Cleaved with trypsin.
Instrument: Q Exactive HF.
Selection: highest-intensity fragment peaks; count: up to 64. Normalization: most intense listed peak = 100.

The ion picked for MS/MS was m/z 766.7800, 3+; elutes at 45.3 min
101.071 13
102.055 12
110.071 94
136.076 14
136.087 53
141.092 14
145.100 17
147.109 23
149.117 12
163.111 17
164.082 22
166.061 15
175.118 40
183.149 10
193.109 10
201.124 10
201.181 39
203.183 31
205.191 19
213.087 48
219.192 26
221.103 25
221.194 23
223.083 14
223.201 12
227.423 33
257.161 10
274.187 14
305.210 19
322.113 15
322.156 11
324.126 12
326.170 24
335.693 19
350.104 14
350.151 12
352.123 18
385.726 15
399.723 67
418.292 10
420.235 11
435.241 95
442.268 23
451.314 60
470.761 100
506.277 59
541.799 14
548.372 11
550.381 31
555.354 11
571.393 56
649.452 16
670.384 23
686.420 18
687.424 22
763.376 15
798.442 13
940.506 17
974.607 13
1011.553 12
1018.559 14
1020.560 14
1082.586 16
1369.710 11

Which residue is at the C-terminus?
Lysine (K)

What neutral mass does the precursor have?
Taking the proton mass 1.00728 off the m/z and then multiplying by 3 gives 2297.318 Da.

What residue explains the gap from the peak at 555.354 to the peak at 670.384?
Difference 115.030, in line with aspartate (D) (residue mass 115.027).

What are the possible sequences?
[iTRAQ8plex]-HLDQAAAALEPDIVVK[iTRAQ8plex]
Reliability: 0.99

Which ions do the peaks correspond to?
101.07 imm(Q) | 102.06 imm(E) | 110.07 imm(H) | 213.09 internal-PD | 305.21 intact tag | 326.17 internal-PDI | 335.69 b3^2 | 399.72 b4^2 | 435.24 b5^2 | 442.27 b1 | 451.31 y1 | 470.76 b6^2 | 506.28 b7^2 | 541.80 b8^2 | 550.38 y2 | 555.35 b2 | 649.45 y3 | 670.38 b3 | 798.44 b4 | 940.51 b6 | 974.61 y6 | 1011.55 b7 | 1082.59 b8